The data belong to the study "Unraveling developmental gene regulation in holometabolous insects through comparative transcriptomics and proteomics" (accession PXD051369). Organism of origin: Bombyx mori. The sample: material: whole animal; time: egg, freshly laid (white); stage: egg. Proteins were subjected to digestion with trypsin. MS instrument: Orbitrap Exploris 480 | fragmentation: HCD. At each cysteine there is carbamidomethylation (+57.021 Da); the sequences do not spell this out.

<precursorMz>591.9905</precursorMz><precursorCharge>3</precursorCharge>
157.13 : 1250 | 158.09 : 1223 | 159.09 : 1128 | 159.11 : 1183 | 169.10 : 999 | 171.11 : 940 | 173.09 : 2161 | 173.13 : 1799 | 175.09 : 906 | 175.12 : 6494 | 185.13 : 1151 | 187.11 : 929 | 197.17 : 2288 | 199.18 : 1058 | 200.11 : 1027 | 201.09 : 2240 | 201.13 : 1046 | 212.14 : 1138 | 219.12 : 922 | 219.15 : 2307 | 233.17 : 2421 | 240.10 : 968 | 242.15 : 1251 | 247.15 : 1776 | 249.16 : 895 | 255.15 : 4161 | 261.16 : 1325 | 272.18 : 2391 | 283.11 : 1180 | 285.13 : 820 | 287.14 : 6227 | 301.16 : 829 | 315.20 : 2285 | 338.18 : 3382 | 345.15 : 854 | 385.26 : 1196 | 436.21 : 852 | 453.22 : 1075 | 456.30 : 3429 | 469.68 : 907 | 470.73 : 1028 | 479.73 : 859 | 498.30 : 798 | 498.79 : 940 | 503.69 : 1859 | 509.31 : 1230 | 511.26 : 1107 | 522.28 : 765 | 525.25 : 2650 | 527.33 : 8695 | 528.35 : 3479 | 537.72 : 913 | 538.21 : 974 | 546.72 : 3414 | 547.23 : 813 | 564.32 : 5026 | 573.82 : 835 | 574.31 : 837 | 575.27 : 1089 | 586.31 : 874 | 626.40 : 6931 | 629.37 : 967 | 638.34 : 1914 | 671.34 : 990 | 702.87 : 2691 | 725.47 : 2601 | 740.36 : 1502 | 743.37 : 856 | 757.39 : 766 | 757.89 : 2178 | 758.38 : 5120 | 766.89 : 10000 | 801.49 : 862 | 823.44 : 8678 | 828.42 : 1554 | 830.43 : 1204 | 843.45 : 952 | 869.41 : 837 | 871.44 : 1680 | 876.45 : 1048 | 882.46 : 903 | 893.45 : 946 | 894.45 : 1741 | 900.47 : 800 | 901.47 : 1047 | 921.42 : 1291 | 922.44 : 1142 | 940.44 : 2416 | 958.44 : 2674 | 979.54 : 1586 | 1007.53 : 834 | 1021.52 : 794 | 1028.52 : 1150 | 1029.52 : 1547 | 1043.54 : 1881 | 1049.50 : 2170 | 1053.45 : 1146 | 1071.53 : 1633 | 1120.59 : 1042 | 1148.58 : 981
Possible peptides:
1. KIQEEEAAQVVAALPR and a sodium ion in place of a proton (+21.982 Da), position not fixed by the fragments [0.90]
Protein match: Vitellogenin (A0A8R2M827)
Observed mass: 1772.950 Da
Ions assigned:
m/z 766.89: y14++
m/z 527.33: y5+
m/z 823.44: y15++
m/z 626.40: y6+
m/z 175.12: y1+
m/z 758.38: y14-NH3++
m/z 255.15: y2-NH3+
m/z 456.30: y4+
m/z 702.87: y13++
m/z 525.25: b9++
m/z 725.47: y7+
m/z 272.18: y2+
m/z 757.89: y14-H2O++
m/z 1049.50: b9+
m/z 638.34: y12++
m/z 242.15: int. IQ
m/z 157.13: int. AL-CO
m/z 158.09: y1-NH3+
m/z 385.26: y3+
m/z 185.13: int. AL
m/z 200.11: int. AQ
m/z 1148.58: b10+
m/z 171.11: int. VA
m/z 573.82: y11++